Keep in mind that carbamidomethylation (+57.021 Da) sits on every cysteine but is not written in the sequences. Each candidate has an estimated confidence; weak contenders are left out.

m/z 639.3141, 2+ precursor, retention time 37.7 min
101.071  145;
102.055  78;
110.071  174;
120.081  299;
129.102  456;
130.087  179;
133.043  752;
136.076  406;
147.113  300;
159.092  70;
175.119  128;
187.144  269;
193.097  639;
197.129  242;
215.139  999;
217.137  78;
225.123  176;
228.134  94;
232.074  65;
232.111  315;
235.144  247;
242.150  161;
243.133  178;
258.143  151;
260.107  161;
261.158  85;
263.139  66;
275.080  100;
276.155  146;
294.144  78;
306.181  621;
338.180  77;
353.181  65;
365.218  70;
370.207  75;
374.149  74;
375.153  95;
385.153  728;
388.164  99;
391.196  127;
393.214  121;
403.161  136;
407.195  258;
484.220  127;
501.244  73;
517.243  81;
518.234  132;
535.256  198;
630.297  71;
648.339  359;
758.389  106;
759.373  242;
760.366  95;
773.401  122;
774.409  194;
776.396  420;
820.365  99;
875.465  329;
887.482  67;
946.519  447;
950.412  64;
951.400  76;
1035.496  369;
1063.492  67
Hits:
- ELCVQLQMEK (99%)
PTMs: only the fixed ones
Precursor mass error: -1.5 ppm
Explained intensity: 59%
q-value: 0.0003
Taxon: Psylliodes chrysocephalus
Peak identities:
101.071  145 = Imm-Q;
102.055  78 = a1;
110.071  174 = ?;
120.081  299 = ?;
129.102  456 = y1-H2O;
130.087  179 = y1-NH3;
133.043  752 = Imm-C(cam);
136.076  406 = ?;
147.113  300 = y1;
159.092  70 = ?;
175.119  128 = ?;
187.144  269 = ?;
193.097  639 = ?;
197.129  242 = ?;
215.139  999 = a2;
217.137  78 = ?;
225.123  176 = b2-H2O;
228.134  94 = int(VQ);
232.074  65 = ?;
232.111  315 = int(CV-CO);
235.144  247 = ?;
242.150  161 = int(QL);
243.133  178 = b2;
258.143  151 = y2-H2O;
260.107  161 = int(CV);
261.158  85 = ?;
263.139  66 = ?;
275.080  100 = ?;
276.155  146 = y2;
294.144  78 = ?;
306.181  621 = ?;
338.180  77 = ?;
353.181  65 = ?;
365.218  70 = ?;
370.207  75 = int(QLQ);
374.149  74 = ?;
375.153  95 = ?;
385.153  728 = b3-H2O;
388.164  99 = int(CVQ);
391.196  127 = ?;
393.214  121 = ?;
403.161  136 = b3;
407.195  258 = y3;
484.220  127 = b4-H2O;
501.244  73 = ?;
517.243  81 = y4-H2O;
518.234  132 = y4-NH3;
535.256  198 = y4;
630.297  71 = b5;
648.339  359 = y5;
758.389  106 = y6-H2O;
759.373  242 = y6-NH3;
760.366  95 = ?;
773.401  122 = ?;
774.409  194 = ?;
776.396  420 = y6;
820.365  99 = ?;
875.465  329 = y7;
887.482  67 = ?;
946.519  447 = ?;
950.412  64 = ?;
951.400  76 = ?;
1035.496  369 = y8;
1063.492  67 = ?

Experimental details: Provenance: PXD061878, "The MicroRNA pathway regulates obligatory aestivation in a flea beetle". Organism of origin: Psylliodes chrysocephalus. Recorded for this sample: material: whole body, adult females (pool of 4). Proteins were cut into peptides with trypsin. Spectra were recorded on Q Exactive using HCD fragmentation.